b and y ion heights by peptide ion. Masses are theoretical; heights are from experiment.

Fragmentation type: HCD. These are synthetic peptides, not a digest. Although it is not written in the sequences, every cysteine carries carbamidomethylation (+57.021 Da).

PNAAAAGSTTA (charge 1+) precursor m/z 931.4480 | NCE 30
212.103	40	b2
283.140	88	b3
354.177	100	b4
425.214	82	b5
496.251	60	b6
507.241	17	y6
553.273	29	b7
578.278	19	y7
640.305	26	b8
720.352	7	y9
741.353	14	b9
842.400	10	b10

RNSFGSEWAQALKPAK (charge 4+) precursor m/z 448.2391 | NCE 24
147.113	11	y1
253.130	4	b4++
271.151	11	b2
281.640	4	b5++
314.213	2	y6++
315.203	20	y3
325.156	4	b6++
338.203	9	y9+++
358.183	63	b3
378.242	7	y7++
410.228	9	y11+++
413.761	41	y8++
429.235	4	y12+++
443.298	7	y4
505.252	26	b4
506.801	100	y9++
556.382	7	y5
562.273	39	b5
571.322	35	y10++
614.838	30	y11++
627.419	13	y6
643.349	67	y12++
649.305	17	b6
755.477	9	y7
778.348	13	b7
826.515	9	y8

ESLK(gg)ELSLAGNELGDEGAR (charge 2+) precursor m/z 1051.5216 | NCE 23
175.119	12	y1
303.178	14	y3
432.220	16	y4
572.304	15	b4
604.269	27	y6
701.346	16	b5
717.353	11	y7
814.430	39	b6
846.395	11	y8
886.942	28	y16++
901.463	27	b7
943.484	23	y17++
960.438	17	y9
1014.547	48	b8
1017.460	89	y10
1085.584	55	b9
1088.497	100	y11
1201.581	29	y12
1288.613	78	y13
1385.691	9	b12
1401.697	34	y14
1498.775	8	b13
1530.740	29	y15

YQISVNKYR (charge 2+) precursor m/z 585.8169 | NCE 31
175.119	8	y1
292.129	95	b2
338.182	6	y2
340.198	1	y5++
383.714	5	y6++
405.213	8	b3
440.256	22	y7++
466.277	3	y3
492.245	2	b4
504.285	16	y8++
580.320	16	y4
679.389	14	y5
766.421	80	y6
879.505	100	y7
1007.563	4	y8

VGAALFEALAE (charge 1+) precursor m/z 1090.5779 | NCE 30
148.060	9	y1
157.097	8	b2
219.098	13	y2
228.134	30	b3
299.171	54	b4
403.219	12	y4
412.255	68	b5
559.324	39	b6
688.366	51	b7
759.404	100	b8
872.488	26	b9

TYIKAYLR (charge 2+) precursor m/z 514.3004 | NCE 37
175.119	100	y1
265.118	34	b2
288.203	13	y2
325.703	11	y5++
378.202	3	b3
382.245	5	y6++
451.266	8	y3
463.777	5	y7++
522.303	61	y4
650.398	79	y5
763.482	68	y6
926.546	5	y7

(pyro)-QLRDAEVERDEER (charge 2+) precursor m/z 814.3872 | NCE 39
175.119	100	y1
225.123	11	b2
304.162	57	y2
381.224	24	b3
433.204	66	y3
466.725	5	y7++
496.251	45	b4
540.775	8	b9++
548.231	30	y4
566.765	21	y9++
598.289	27	b10++
624.279	7	y10++
662.810	13	b11++
696.331	40	b6
704.332	8	y5
727.331	32	b12++
795.400	18	b7
924.442	31	b8
932.443	2	y7
1080.543	7	b9
1132.523	8	y9
1195.570	7	b10
1324.613	2	b11
1453.655	4	b12

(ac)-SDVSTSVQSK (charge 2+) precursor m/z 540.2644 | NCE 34
147.113	13	y1
234.145	18	y2
245.077	8	b2
344.145	22	b3
362.203	18	y3
431.177	9	b4
461.272	10	y4
548.304	19	y5
649.352	30	y6
736.384	100	y7
835.452	7	y8
950.479	2	y9

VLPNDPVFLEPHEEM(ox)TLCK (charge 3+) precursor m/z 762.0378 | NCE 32
147.113	26	y1
213.160	53	b2
307.143	63	y2
310.213	3	b3
420.228	8	y3
521.275	8	y4
532.231	21	y8++
580.757	100	y9++
645.279	10	y10++
668.311	8	y5
701.821	15	y11++
775.355	46	y12++
797.353	13	y6
824.889	17	y13++
873.415	95	y14++
926.396	23	y7
930.929	27	y15++
987.950	19	y16++
989.485	4	b17++
1036.477	27	y17++
1063.455	13	y8
1069.500	3	b18++
1160.507	100	y9
1289.550	22	y10
1402.634	14	y11
1549.703	15	y12

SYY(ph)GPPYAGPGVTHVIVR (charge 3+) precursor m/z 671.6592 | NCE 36
175.119	65	y1
251.103	45	b2
312.203	7	y5++
362.727	7	y6++
387.271	27	y3
486.340	25	y4
489.298	34	y9++
494.132	23	b3
517.809	36	y10++
551.154	28	b4
553.327	22	y11++
623.399	36	y5
634.859	11	y12++
683.385	43	y13++
724.446	62	y6
731.912	91	y14++
880.536	27	y8
977.589	70	y9
1034.611	100	y10
1105.648	56	y11
1268.711	20	y12
1365.764	47	y13

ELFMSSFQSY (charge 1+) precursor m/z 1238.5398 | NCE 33
182.081	13	y1
243.134	75	b2
269.113	6	y2
390.202	100	b3
397.172	18	y3
521.243	20	b4
544.240	8	y4
608.275	14	b5
695.307	10	b6

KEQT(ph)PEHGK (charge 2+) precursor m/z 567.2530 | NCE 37
147.113	31	y1
204.134	51	y2
258.145	11	b2
341.193	53	y3
470.236	19	y4
567.289	100	y5

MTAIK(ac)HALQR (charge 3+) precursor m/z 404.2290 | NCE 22
175.119	2	y1
233.095	11	b2
303.178	2	y2
312.682	2	y5++
397.735	14	y6++
416.262	3	y3
454.277	14	y7++
487.299	7	y4
489.796	81	y8++
540.320	100	y9++
624.358	11	y5
794.463	5	y6